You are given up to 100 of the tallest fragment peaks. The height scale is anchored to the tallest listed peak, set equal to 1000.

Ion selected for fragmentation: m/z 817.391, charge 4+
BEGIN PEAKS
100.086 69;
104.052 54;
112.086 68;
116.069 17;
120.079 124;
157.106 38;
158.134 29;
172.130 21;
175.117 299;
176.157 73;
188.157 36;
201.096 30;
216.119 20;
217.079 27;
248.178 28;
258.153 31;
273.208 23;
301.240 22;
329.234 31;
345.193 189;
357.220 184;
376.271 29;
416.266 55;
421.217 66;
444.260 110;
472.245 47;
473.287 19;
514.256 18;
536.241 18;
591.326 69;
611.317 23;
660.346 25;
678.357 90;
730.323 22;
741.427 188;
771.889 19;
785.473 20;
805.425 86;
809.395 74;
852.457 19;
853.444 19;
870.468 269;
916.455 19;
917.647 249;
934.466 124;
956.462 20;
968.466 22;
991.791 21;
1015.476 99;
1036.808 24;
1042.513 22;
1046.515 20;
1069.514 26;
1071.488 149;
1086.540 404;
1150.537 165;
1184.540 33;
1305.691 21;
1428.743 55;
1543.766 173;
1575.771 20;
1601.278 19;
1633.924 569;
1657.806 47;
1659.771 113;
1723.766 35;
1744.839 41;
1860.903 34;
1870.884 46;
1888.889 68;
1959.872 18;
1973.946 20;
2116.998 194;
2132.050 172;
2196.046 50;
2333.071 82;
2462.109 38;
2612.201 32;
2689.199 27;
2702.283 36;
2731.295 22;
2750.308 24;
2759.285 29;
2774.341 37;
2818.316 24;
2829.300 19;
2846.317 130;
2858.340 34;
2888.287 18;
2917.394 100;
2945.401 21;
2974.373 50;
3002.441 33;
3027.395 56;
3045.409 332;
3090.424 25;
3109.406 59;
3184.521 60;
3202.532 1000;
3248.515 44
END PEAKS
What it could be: {"[+229.1629]-DVFSMFDK[+229.1629]DNSGSIDTDELRDVM[+15.9949]R": "99%"}
Modifications: a TMT 6/10/11-plex tag on the N-terminus, a TMT 6/10/11-plex tag on K8 and oxidation on M23; Share of listed intensity explained: 56%; Backbone bonds with an ion: 19 of 23; Protein match: EF-hand domain-containing protein (NEMVEDRAFT_v1g247005, A7SRU9); Residues: 11-34; Species: Nematostella vectensis; Stretches of unproven order: G12-S13, I14-D15, T16-D17, L19-R20
Fragment assignments: 104.05 (immonium M), 112.09 (immonium R-17), 120.08 (immonium F), 157.11 (y1-18), 175.12 (y1), 258.15 (y2-64), 345.19 (b1), 357.22 (y3-64), 416.27 (a2), 421.22 (y3), 444.26 (b2), 472.25 (y4-64), 514.26 (int. DELR), 536.24 (y4), 591.33 (b3), 660.35 (b4-18), 678.36 (b4), 741.43 (y6-64), 805.43 (y6), 809.40 (b5), 870.47 (y7-64), 916.46 (y7-18), 934.47 (y7), 956.46 (b6), 1071.49 (b7), 1086.54 (y9-64), 1150.54 (y9), 1428.74 (b8), 1543.77 (b9), 1657.81 (b10), 1659.77 (y15-64), 1723.77 (y15), 1744.84 (b11), 1860.90 (a13), 1870.88 (b13-18), 1888.89 (b13), 2117.00 (b15), 2132.05 (y17-64), 2196.05 (y17), 2333.07 (b17), 2462.11 (b18), 2612.20 (y21-64), 2731.30 (b20), 2759.29 (y22-64), 2818.32 (a21), 2829.30 (b21-17), 2846.32 (b21), 2858.34 (y23-64), 2917.39 (a22), 2945.40 (b22)

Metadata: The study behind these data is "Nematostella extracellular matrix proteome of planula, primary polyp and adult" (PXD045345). Source species: Nematostella vectensis. The study defines the extracellular matrix proteome (matrisome) of the sea anemone Nematostella vectensis and how it changes across life stages. Decellularized mesoglea from planula larvae (3 dpf), primary polyps (10 dpf) and adults was analysed in biological triplicates by TMT9plex quantitative proteomics with high pH fractionation. Recorded for this sample: material: decellularized mesoglea (extracellular matrix). Protease: trypsin. Instrument = Q Exactive.